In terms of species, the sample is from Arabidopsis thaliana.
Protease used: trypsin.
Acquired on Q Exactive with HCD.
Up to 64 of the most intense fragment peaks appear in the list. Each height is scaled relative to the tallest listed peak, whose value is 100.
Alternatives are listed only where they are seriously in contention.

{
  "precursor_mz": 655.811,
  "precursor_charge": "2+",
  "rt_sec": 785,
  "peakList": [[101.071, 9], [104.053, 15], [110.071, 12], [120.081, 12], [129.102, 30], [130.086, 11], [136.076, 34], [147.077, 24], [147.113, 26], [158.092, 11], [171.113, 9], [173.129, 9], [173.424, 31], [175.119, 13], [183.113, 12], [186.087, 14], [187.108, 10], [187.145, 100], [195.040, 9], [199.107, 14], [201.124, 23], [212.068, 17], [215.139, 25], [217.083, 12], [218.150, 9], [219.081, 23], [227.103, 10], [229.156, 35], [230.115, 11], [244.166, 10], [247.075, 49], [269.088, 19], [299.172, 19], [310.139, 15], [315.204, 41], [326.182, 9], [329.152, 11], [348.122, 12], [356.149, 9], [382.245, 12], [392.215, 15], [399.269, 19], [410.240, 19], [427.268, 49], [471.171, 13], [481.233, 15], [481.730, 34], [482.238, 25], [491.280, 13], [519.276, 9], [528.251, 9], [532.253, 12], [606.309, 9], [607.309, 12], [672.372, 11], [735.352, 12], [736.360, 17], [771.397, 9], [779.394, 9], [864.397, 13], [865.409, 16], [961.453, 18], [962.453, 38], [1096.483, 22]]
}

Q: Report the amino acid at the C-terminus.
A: The residue is lysine (K).

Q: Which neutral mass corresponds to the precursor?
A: The expression (m/z − 1.00728) × 2 evaluates to 1309.607 Da.

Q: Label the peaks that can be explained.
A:
129.102  y1-H2O
130.086  y1-NH3
136.076  immonium Y
147.113  y1
187.145  a2
201.124  y2-NH3
215.139  b2
218.150  y2
315.204  y3
607.309  y5
779.394  y7
1096.483  y10

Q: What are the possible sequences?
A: TLDSDATYEPAK
Probability correct: 99%

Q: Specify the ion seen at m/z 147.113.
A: m/z 147.113 represents y1, namely the last residue (K), charge 1+.